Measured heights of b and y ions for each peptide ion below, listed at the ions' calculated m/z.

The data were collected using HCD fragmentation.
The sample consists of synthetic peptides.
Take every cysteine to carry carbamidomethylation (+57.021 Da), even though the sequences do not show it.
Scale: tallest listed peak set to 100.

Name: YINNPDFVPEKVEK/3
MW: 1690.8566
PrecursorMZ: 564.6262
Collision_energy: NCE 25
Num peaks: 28
147.113 2 y(1)
252.163 1 y(4)++
276.155 1 y(2)
277.155 19 b(2)
365.211 20 y(6)++
375.224 1 y(3)
391.198 4 b(3)
414.745 2 y(7)++
488.279 3 y(8)++
503.319 2 y(4)
505.241 5 b(4)
545.793 1 y(9)++
594.319 38 y(10)++
602.293 1 b(5)
632.361 1 y(5)
651.340 13 y(11)++
659.327 1 b(11)++
708.362 100 y(12)++
708.862 68 b(12)++
717.320 8 b(6)
729.414 49 y(6)
764.904 14 y(13)++
828.483 4 y(7)
864.389 10 b(7)
963.457 1 b(8)
975.551 3 y(8)
1090.578 1 y(9)
1187.631 8 y(10)

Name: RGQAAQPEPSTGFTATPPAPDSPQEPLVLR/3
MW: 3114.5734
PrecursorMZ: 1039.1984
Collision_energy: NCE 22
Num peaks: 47
175.119 1 y(1)
288.203 1 y(2)
342.188 1 b(3)
413.226 1 b(4)
476.285 1 y(8)++
484.263 1 b(5)
519.801 1 y(9)++
590.789 1 b(12)++
597.408 3 y(5)
612.321 7 b(6)
625.841 3 y(11)++
664.323 2 b(13)++
709.374 1 b(7)
709.886 1 y(13)++
714.847 4 b(14)++
726.451 1 y(6)
750.365 6 b(15)++
758.412 100 y(14)++
800.889 21 b(16)++
808.936 6 y(15)++
838.417 6 b(8)
844.454 1 y(16)++
849.416 2 b(17)++
894.978 1 y(17)++
897.942 1 b(18)++
933.461 1 b(19)++
951.562 1 y(8)
1022.501 1 b(10)
1038.594 1 y(9)
1039.500 25 b(21)++
1083.016 1 b(22)++
1123.549 1 b(11)
1139.589 1 y(22)++
1180.571 1 b(12)
1250.674 5 y(11)
1252.637 1 y(24)++
1260.094 1 b(25)++
1321.711 1 y(12)
1327.639 1 b(13)
1414.696 1 b(28)++
1418.764 4 y(13)
1428.687 1 b(14)
1499.724 3 b(15)
1515.817 20 y(14)
1600.771 20 b(16)
1616.864 1 y(15)
1865.914 1 b(19)

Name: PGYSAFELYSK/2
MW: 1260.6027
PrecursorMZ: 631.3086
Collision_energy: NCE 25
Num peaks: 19
147.113 22 y(1)
155.081 92 b(2)
234.145 51 y(2)
318.145 74 b(3)
397.208 31 y(3)
405.177 31 b(4)
476.214 27 b(5)
510.292 23 y(4)
554.271 5 y(9)++
623.282 16 b(6)
639.335 20 y(5)
752.325 15 b(7)
786.403 58 y(6)
857.440 56 y(7)
865.409 16 b(8)
944.472 100 y(8)
1028.472 14 b(9)
1107.536 56 y(9)
1164.557 73 y(10)

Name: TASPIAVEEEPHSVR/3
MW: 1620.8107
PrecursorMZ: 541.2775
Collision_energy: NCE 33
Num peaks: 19
173.092 100 b(2)
175.119 45 y(1)
249.643 4 y(4)++
260.124 16 b(3)
298.169 41 y(5)++
361.219 17 y(3)
427.212 8 y(7)++
491.733 30 y(8)++
498.278 9 y(4)
576.786 78 y(10)++
595.331 77 y(5)
633.328 23 y(11)++
681.854 28 y(12)++
724.374 27 y(6)
725.370 20 y(13)++
853.416 40 y(7)
982.459 40 y(8)
1081.527 18 y(9)
1152.564 27 y(10)

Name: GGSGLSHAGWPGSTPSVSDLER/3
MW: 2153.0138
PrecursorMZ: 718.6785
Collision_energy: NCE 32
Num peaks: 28
115.050 1 b(2)
175.119 16 y(1)
202.082 3 b(3)
304.162 2 y(2)
417.246 15 y(3)
451.733 43 y(8)++
455.712 1 b(10)++
502.256 5 y(9)++
504.238 4 b(11)++
532.273 8 y(4)
532.749 3 b(12)++
576.265 5 b(13)++
596.279 4 b(7)
619.305 26 y(5)
622.810 10 y(12)++
667.316 9 b(8)
724.337 8 b(9)
768.365 2 b(17)++
805.405 28 y(7)
902.458 100 y(8)
910.417 46 b(10)
1003.505 8 y(9)
1007.469 2 b(11)
1064.491 6 b(12)
1090.537 5 y(10)
1147.559 7 y(11)
1244.612 6 y(12)
1252.571 4 b(14)